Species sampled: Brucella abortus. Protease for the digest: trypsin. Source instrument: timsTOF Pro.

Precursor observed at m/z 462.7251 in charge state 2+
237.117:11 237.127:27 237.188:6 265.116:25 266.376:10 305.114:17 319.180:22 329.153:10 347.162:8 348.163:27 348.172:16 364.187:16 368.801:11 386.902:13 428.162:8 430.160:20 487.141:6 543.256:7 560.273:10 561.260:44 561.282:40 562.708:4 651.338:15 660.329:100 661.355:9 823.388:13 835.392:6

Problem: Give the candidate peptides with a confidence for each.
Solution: TYVVDN(deam)GR
Certainty: probable, 90%

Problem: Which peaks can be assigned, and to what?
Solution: a2+ = 237.127; b2+ = 265.116; y3-H2O+ = 329.153; y3+ = 347.162; b3+ = 364.187; y5-H2O+ = 543.256; b5-H2O+ = 560.273; y5+ = 561.260; y6+ = 660.329; y7+ = 823.388

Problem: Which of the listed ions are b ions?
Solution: b2 and b3.